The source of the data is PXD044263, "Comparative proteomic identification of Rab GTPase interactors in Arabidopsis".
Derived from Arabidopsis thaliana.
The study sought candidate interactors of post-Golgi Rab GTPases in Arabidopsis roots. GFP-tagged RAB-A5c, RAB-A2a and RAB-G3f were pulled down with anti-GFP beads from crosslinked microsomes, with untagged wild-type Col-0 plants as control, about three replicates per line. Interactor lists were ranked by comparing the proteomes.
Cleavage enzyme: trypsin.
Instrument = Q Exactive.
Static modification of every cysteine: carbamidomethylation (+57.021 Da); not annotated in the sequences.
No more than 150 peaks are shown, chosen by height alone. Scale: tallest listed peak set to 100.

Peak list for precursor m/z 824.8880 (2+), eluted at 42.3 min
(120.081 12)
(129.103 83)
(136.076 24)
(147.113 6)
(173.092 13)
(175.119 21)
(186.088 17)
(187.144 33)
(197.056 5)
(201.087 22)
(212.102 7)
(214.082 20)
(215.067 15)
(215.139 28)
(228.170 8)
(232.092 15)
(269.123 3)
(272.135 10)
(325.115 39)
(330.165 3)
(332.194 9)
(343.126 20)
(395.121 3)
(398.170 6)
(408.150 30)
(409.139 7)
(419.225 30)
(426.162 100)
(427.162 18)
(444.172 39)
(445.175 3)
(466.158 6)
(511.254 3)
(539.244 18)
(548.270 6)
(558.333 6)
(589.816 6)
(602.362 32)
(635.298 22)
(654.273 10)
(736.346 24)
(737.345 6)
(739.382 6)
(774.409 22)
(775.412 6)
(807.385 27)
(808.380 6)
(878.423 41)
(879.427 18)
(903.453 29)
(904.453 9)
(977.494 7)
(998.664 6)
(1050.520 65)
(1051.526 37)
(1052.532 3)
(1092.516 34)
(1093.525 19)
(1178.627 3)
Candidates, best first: {"[Formyl]-EGQTIDVAATSESNAK": 0.85, "another sequence or form": 0.15}
Modifications: formylation on the N-terminus
Backbone bonds with an ion: 13 of 15
Neutral mass: 1647.761 Da
Assigned peaks: 129.103 y1-H2O, 147.113 y1, 173.092 int. AT, 186.088 int. GQ, 187.144 int. TI-CO, 197.056 b2-H2O, 215.067 b2, 215.139 int. TI, 325.115 b3-H2O, 330.165 int. TID, 332.194 y3, 343.126 b3, 419.225 y4, 426.162 b4-H2O, 427.162 b4-H2O iso1, 444.172 b4, 445.175 b4 iso1, 539.244 b5-H2O, 548.270 y5, 635.298 y6, 654.273 b6-H2O, 736.346 y7, 737.345 y7 iso1, 807.385 y8, 878.423 y9, 879.427 y9 iso1, 977.494 y10, 1092.516 y11, 1093.525 y11 iso1